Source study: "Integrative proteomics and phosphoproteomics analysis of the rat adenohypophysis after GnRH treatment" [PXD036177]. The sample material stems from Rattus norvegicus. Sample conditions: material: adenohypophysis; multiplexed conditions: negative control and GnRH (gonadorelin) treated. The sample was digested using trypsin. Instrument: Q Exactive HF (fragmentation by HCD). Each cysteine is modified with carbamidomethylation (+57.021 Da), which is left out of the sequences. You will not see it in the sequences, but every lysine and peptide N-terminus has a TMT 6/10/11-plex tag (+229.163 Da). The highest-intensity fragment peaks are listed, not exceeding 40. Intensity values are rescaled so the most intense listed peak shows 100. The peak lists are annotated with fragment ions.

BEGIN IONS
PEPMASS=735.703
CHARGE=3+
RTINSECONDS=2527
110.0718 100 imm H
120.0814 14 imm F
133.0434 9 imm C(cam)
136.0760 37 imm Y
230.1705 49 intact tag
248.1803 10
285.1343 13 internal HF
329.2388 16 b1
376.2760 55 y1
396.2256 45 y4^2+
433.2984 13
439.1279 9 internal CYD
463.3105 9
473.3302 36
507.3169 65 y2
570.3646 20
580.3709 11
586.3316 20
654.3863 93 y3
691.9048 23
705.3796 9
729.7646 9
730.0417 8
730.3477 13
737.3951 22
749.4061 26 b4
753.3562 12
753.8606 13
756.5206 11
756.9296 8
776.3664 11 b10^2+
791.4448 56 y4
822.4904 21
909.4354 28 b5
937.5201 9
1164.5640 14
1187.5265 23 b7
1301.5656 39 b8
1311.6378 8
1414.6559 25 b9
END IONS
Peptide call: VQEYCYDNIHFMK
Confidence in the match: 99%
Modified residues: only the fixed ones
Share of listed intensity explained: 70%
Cleavages seen: 9 of 12
Precursor neutral mass: 2204.087 Da
Order not fixed by the main ion series: Q2-Y4, Y6-D7